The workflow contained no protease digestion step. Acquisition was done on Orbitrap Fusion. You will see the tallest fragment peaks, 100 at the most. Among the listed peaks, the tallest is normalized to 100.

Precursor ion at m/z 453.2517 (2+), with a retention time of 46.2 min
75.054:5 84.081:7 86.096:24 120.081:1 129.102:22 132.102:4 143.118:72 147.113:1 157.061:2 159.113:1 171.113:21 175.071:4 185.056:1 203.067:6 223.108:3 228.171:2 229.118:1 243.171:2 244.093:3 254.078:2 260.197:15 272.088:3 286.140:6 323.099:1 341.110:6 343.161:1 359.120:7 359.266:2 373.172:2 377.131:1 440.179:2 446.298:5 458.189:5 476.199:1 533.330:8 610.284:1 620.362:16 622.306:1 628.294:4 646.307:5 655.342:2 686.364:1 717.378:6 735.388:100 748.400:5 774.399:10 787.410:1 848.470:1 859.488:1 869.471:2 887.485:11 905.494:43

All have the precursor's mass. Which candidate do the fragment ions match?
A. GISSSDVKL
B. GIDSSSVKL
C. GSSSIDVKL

B.

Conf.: 0.99
Annotation:
84.081,immonium K-NH3
86.096,immonium L/I
132.102,y1
143.118,a2
157.061,internal-SS-H2O
171.113,b2
175.071,internal-SS
185.056,internal-DS-H2O
203.067,internal-DS
228.171,internal-VK
229.118,internal-ID
243.171,y2-NH3
260.197,y2
286.140,b3
359.266,y3
373.172,b4
377.131,internal-DSSS
446.298,y4
533.330,y5
620.362,y6
628.294,b7-H2O
646.307,b7
717.378,y7-H2O
735.388,y7
774.399,b8
848.470,y8
905.494,precursor